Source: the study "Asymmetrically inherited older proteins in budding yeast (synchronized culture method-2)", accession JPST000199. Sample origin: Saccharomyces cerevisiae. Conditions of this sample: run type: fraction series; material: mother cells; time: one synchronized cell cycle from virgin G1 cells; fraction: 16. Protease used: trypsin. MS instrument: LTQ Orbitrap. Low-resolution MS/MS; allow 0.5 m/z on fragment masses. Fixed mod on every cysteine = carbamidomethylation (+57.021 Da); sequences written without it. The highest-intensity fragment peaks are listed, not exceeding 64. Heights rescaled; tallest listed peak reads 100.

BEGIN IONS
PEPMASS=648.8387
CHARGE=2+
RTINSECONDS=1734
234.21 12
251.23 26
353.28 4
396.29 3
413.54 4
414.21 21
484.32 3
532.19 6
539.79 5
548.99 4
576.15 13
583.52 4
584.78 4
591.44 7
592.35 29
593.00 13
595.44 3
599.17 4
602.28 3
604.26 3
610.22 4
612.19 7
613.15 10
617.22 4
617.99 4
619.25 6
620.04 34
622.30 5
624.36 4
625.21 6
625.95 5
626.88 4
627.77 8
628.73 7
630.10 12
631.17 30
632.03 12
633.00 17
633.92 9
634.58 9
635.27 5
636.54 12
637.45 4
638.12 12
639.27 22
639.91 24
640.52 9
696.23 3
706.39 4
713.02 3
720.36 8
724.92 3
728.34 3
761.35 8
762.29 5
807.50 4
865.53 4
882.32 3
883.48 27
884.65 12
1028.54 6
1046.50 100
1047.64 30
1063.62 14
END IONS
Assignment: IHYYETHLSK[Label:13C(6)] (0.99)
Mods: a heavy SILAC label on K10
Chemical formula: C54[13C]6H87N15O17
Calculated monoisotopic mass: 1295.6606 Da
Precursor mass error: +1.8 ppm
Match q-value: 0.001
Protein: Bud site selection protein 22 (BUD22, Q04347)
Position in protein: 79-88
Measured neutral mass: 1295.663 Da
Stretches of unproven order: L8-K10
Labelled peaks: 353.28 (y3 +LSK[Label:13C(6)]) | 591.44 (y5 +TH) | 720.36 (y6 +E) | 883.48 (y7 +Y) | 1046.50 (y8 +Y) | 592.35 (y9²⁺ +H) | 251.23 (b2 +IH) | 414.21 (b3 +Y) | 706.39 (b5 +YE) | 807.50 (b6 +T) | 865.53 (y7-H2O) | 1028.54 (y8-H2O) | 396.29 (b3-H2O) | 639.91 (parent-H2O²⁺) | 884.65 (y7 iso1) | 1047.64 (y8 iso1)